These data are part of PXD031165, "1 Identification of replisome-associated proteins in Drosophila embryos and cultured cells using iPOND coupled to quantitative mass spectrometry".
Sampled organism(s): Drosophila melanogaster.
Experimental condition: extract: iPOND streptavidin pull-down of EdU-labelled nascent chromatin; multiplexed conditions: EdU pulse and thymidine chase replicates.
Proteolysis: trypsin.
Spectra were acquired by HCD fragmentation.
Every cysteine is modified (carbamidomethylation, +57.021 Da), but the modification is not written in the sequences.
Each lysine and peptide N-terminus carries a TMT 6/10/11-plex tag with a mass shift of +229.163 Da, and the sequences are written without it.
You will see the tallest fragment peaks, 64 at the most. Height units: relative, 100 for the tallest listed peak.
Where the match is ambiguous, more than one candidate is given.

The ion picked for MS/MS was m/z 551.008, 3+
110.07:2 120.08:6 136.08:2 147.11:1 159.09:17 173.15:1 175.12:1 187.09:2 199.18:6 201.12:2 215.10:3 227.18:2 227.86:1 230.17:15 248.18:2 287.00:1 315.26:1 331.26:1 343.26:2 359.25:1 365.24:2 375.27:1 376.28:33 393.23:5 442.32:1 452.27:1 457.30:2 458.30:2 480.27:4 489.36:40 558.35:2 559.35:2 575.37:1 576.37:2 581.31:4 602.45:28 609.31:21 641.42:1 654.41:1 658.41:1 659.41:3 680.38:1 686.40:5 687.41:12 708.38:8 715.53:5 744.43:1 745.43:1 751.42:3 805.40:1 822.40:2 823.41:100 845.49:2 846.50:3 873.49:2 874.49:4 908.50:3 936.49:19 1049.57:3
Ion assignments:
- y1 +K, 376.28
- y2 +L, 489.36
- y3 +L, 602.45
- y4 +I, 715.53
- b1 +Y, 393.23
- b2 +S, 480.27
- b3 +E, 609.31
- b4 +V, 708.38
- b5 +D, 823.41
- b6 +I, 936.49
- b7 +I, 1049.57
- y1-NH3, 359.25
- b5-H2O, 805.40
- a1, 365.24
- a2, 452.27
- a3, 581.31
- a4, 680.38
- a6, 908.50
- internal II-CO, 199.18
- internal VD, 215.10
- internal II, 227.18
- imm. Y, 136.08
- whole tag, 230.17
What it could be:
1. YSEVDIILLK, 99%
Elemental formula: C72[13C]8H133N13[15N]2O21
Calculated monoisotopic mass: 1650.0010 Da
Explained intensity: 76%
Cleavages seen: 9 of 9
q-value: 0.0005
Precursor neutral mass: 1650.002 Da
Order not shown by the fragments: none